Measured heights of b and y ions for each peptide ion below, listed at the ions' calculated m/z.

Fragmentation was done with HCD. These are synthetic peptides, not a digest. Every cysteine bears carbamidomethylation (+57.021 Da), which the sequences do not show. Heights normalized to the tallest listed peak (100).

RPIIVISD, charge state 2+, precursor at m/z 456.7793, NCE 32
134.045 25 y1
221.077 62 y2
334.161 2 y3
367.245 6 b3
480.329 34 b4
579.398 100 b5
692.482 52 b6
779.514 9 b7

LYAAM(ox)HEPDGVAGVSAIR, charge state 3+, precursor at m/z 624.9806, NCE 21
175.119 2 y1
273.174 3 y5(2+)
277.155 25 b2
288.203 2 y2
337.203 14 y7(2+)
348.192 6 b3
359.240 6 y3
386.737 2 y8(2+)
416.687 2 b7(2+)
419.229 1 b4
446.272 30 y4
465.213 1 b8(2+)
521.288 9 y11(2+)
522.726 9 b9(2+)
545.341 11 y5
551.237 18 b10(2+)
600.771 49 b11(2+)
602.362 70 y6
636.290 36 b12(2+)
654.339 3 y13(2+)
664.801 16 b13(2+)
673.399 72 y7
714.335 8 b14(2+)
727.856 5 y14(2+)
757.851 3 b15(2+)
763.375 15 y15(2+)
772.468 2 y8
798.894 100 y16(2+)
829.489 6 y9
832.366 6 b7
880.425 11 y17(2+)
944.516 1 y10
1041.569 4 y11
1044.446 2 b9
1101.467 7 b10
1200.535 8 b11
1328.594 2 b13

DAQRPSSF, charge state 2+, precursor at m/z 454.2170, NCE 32
166.086 100 y1
187.071 32 b2
253.118 28 y2
315.130 6 b3
437.203 22 y4
471.231 34 b4
593.304 55 y5
655.316 19 b6
721.363 92 y6
742.348 30 b7
792.400 6 y7

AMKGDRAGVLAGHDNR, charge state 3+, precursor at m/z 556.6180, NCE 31
175.119 5 y1
203.085 6 b2
271.128 11 y4(2+)
289.162 49 y2
299.638 12 y5(2+)
335.157 15 y6(2+)
391.699 10 y7(2+)
404.189 7 y3
443.732 9 b9(2+)
500.274 13 b10(2+)
535.792 6 b11(2+)
541.248 8 y4
564.303 3 b12(2+)
583.313 9 y11(2+)
598.269 31 y5
632.833 2 b13(2+)
640.826 5 y12(2+)
669.337 100 y13(2+)
690.346 25 b14(2+)
733.385 99 y14(2+)
782.390 10 y7
787.388 2 b8
798.905 7 y15(2+)
886.456 12 b9
999.540 6 b10
1070.578 3 b11
1127.599 4 b12

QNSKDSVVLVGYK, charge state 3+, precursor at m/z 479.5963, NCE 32
147.113 32 y1
233.637 2 y4(2+)
243.109 4 b2
290.179 4 y5(2+)
310.176 23 y2
330.141 2 b3
330.651 2 b6(2+)
339.713 1 y6(2+)
367.198 86 y3
380.185 2 b7(2+)
429.719 1 b8(2+)
458.236 2 b4
466.266 91 y4
554.324 3 y10(2+)
573.263 2 b5
579.350 100 y5
597.840 3 y11(2+)
654.862 3 y12(2+)
660.295 6 b6
678.419 63 y6
759.363 13 b7
777.487 4 y7
858.432 4 b8
864.519 3 y8
979.546 6 y9

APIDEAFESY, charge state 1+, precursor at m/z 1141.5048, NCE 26
169.097 5 b2
269.113 3 y2
282.181 6 b3
397.208 24 b4
398.156 3 y3
526.251 84 b5
545.224 5 y4
597.288 100 b6
616.261 3 y5
744.356 61 b7
745.304 4 y6
860.331 5 y7
873.399 89 b8
960.431 34 b9
1070.468 5 y9

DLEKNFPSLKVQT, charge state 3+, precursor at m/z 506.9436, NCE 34
120.066 100 y1
229.118 93 b2
248.124 21 y2
300.653 2 b5(2+)
347.193 12 y3
358.161 29 b3
374.187 5 b6(2+)
386.732 88 y7(2+)
422.714 3 b7(2+)
460.266 3 y8(2+)
475.287 40 y4
486.256 30 b4
581.335 8 y10(2+)
586.819 3 b10(2+)
588.372 30 y5
600.299 80 b5
645.856 10 y11(2+)
675.404 53 y6
700.383 3 b12(2+)
747.367 62 b6
772.456 47 y7
919.525 4 y8
931.452 2 b8
1033.568 4 y9
1044.536 3 b9

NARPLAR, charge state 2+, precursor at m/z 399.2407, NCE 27
175.119 55 y1
186.087 15 b2
228.650 8 y4(2+)
246.156 5 y2
306.701 6 y5(2+)
342.188 22 b3
359.240 3 y3
456.293 100 y4
552.325 12 b5
623.362 48 b6

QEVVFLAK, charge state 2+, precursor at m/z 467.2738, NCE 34
147.113 59 y1
218.150 100 y2
258.108 15 b2
289.189 1 y5(2+)
331.234 44 y3
357.177 7 b3
456.245 1 b4
478.302 78 y4
577.371 47 y5
603.314 1 b5
676.439 24 y6
787.435 2 b7
805.482 3 y7

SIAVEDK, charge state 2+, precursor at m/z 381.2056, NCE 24
147.113 3 y1
201.123 23 b2
262.140 13 y2
272.160 5 b3
337.690 2 y6(2+)
391.182 8 y3
490.251 12 y4
561.288 100 y5
674.372 1 y6